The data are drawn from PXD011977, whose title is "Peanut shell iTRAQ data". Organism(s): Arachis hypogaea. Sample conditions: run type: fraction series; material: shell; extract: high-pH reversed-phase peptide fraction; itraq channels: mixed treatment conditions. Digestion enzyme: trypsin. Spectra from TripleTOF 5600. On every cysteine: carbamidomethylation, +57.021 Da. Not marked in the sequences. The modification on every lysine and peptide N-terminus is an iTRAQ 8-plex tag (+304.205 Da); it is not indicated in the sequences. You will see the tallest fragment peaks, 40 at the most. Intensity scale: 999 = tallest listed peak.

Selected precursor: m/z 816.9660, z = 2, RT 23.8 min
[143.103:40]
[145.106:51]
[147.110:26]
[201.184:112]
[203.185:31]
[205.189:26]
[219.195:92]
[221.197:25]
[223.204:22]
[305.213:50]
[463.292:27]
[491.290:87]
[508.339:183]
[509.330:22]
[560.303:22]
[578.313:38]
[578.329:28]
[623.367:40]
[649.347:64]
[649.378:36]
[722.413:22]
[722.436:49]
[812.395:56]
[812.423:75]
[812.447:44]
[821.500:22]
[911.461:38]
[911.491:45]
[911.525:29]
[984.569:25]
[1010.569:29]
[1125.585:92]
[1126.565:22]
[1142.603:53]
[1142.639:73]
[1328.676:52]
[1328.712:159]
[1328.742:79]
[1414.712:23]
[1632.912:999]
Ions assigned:
mz,ion
508.339,y2+ +GK
623.367,y3+ +D
722.436,y4+ +V
821.500,y5+ +V
984.569,y6+ +Y
1142.639,y8+ +SA
491.290,b1+ +W
578.329,b2+ +S
812.423,b4+ +AY
911.491,b5+ +V
1010.569,b6+ +V
1125.585,b7+ +D
463.292,a1+
1632.912,p+
305.213,tag ion
First choice: WSAYVVDGK
Chance of being right: 99%
Mods: only the fixed ones
Chemical formula: C62[13C]14H117N17[15N]2O20
Calculated mass: 1631.9133 Da
Intensity explained: 61%
Order taken from the database: G8-K9